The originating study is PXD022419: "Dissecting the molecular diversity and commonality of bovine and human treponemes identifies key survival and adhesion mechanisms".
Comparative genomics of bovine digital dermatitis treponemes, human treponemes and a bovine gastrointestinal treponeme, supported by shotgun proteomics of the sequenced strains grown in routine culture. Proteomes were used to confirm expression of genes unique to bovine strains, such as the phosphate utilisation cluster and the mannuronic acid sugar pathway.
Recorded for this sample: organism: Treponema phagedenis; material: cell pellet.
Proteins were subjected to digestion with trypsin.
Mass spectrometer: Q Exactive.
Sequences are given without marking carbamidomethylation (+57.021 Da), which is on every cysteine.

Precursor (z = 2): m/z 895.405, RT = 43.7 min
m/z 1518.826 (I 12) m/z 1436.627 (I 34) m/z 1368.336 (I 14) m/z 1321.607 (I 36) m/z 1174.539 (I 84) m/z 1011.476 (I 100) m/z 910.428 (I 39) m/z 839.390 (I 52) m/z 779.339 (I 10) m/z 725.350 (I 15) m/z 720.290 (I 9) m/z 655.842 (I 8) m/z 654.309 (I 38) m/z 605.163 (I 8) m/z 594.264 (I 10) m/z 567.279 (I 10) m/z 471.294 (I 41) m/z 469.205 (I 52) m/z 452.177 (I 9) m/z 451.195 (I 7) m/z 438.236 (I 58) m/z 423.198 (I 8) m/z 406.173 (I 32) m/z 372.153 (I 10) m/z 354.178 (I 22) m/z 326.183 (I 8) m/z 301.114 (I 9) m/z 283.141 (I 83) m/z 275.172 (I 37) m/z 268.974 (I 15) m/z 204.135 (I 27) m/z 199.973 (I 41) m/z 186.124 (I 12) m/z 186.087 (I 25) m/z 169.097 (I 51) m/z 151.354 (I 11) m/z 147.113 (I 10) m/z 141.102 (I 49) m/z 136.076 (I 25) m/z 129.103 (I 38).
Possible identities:
* PANADFYTANASEYAGK, 99%
Mods: none; Chemical formula: C79H112N20O28; Theoretical neutral mass: 1788.7955 Da; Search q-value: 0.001; From protein: ABC transporter substrate-binding protein (FUT82_09415, A0A0B7GXI0); Peptide ends: one end was not made by the enzyme; Order taken from the database: P1-A2
Assignments: 147.113 (y1); 204.135 (y2); 275.172 (y3); 438.236 (y4); 567.279 (y5); 654.309 (y6); 725.350 (y7); 839.390 (y8); 910.428 (y9); 1011.476 (y10); 1174.539 (y11); 1321.607 (y12); 1436.627 (y13); 169.097 (b2); 283.141 (b3); 354.178 (b4); 469.205 (b5); 779.339 (b7); 129.103 (y1-H2O); 186.124 (y2-H2O); 451.195 (b5-H2O); 452.177 (b5-NH3); 141.102 (a2); 326.183 (a4); 186.087 (internal-AN); 301.114 (internal-NAD); 372.153 (internal-ANAD); 136.076 (imm(Y))